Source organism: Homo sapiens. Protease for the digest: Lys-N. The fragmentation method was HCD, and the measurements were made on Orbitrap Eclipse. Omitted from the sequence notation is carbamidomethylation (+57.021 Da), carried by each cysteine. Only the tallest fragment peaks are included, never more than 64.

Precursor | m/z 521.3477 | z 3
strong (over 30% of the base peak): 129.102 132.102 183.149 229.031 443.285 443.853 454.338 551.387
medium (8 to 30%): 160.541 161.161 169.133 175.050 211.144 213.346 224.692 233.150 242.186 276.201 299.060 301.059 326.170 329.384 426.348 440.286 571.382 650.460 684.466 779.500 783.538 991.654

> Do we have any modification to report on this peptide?
No, none.

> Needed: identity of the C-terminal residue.
L/I, that is, leucine or isoleucine.

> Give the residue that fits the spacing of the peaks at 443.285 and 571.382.
The interval measures 128.097 and matches lysine (K), residue mass 128.095.

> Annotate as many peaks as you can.
132.102 [y1], 233.150 [y2], 443.285 [y4], 571.382 [y5], 684.466 [y6], 783.538 [y7], 242.186 [b2], 454.338 [b4], 551.387 [b5], 276.201 [b5²⁺], 650.460 [b6], 779.500 [b7], 991.654 [b9], 169.133 [b3-H2O²⁺], 183.149 [int. PI-CO], 211.144 [int. PI], 326.170 [int. PVE], 440.286 [int. KPIT]

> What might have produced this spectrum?
KILVPVEVIKPITL
Chance of being right: 99%

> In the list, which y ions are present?
y1, y2, y4, y5, y6 and y7.

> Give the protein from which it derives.
Plexin-A4 (PLXNA4, Q9HCM2), residues 709 to 722.

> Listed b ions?
b2, b4, b5, b6, b7 and b9.